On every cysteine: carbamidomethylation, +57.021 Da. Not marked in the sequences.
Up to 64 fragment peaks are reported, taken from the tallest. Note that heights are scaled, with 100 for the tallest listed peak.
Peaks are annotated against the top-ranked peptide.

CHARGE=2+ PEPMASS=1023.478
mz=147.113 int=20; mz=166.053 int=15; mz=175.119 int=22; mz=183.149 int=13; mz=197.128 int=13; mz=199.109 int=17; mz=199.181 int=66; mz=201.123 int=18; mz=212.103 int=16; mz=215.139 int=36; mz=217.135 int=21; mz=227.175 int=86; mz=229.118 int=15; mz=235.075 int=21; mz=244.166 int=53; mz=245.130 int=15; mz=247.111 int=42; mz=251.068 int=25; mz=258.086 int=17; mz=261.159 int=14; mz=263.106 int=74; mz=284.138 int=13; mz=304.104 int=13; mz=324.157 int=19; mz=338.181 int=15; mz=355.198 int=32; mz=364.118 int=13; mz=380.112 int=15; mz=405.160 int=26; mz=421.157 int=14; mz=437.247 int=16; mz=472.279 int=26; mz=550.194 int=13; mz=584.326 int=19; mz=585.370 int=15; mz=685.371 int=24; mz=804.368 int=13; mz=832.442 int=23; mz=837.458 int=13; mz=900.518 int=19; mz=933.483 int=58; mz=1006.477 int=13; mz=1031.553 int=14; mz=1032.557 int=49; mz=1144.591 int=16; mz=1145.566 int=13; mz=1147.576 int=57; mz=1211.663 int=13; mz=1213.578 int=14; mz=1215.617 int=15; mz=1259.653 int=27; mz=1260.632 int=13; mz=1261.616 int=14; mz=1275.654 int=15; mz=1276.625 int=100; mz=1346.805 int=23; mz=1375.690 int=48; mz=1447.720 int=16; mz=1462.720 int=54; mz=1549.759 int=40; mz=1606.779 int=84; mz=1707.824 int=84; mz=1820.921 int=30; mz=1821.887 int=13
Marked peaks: y1 +K 147.113; y2 +P 244.166; y4 +VE 472.279; y5 +I 585.370; y8 +SDI 900.518; y9 +M 1031.553; y11 +DL 1259.653; b2 +SM(ox) 235.075; b3 +E 364.118; y3-H2O 355.198
Best candidate: SM(ox)EYM(ox)IDLMSDIIVEPK (very likely); SM(ox)EYMIDLM(ox)SDIIVEPK (long shot)
Localization is not certain.
PTMs: oxidation on M2 and oxidation on M5
Molecular formula: C88H144N18O31S3
Monoisotopic mass: 2044.9407 Da
Observed mass: 2044.941 Da
Order taken from the database: S1-M2, Y4-I6, D7-L8, S10-I12, V14-E15

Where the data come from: Organism: Pocillopora acuta. Protease for the digest: trypsin. Note that the data were acquired on Q Exactive HF with HCD fragmentation.